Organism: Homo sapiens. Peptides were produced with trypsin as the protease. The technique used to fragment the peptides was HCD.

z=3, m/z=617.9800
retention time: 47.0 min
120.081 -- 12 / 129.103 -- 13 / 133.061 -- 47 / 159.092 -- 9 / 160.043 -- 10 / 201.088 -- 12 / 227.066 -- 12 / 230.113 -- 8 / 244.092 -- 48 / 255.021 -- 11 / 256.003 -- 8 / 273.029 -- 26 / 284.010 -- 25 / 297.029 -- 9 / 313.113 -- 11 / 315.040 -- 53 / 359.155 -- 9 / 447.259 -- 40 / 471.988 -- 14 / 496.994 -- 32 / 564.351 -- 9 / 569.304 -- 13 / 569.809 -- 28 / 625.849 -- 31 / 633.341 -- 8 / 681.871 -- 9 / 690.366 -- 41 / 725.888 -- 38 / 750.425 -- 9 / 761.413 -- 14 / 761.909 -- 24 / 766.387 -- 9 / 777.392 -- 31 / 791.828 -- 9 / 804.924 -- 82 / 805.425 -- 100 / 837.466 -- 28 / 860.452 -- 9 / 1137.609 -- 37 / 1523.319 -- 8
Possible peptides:
  DQSAAEIGDKSWLYLR: almost certain
Mods: none; Precursor mass error: +1.0 ppm; Share of listed intensity explained: 57%; Cleavages seen: 9 of 15; Protein's organism: Homo sapiens
Ions assigned: {"imm. W": 159.092, "internal-AE": 201.088, "b2-NH3": 227.066, "internal-SAA": 230.113, "b2": 244.092, "b3-H2O": 313.113, "internal-SAAE": 359.155, "y4": 564.351, "y9++": 569.304, "y10++": 625.849, "y11++": 690.366, "y12++": 725.888, "y5": 750.425, "y13++": 761.413, "y13++ M+1": 761.909, "y14++": 804.924, "y14++ M+1": 805.425, "y6": 837.466, "y15-NH3++": 860.452, "y9": 1137.609}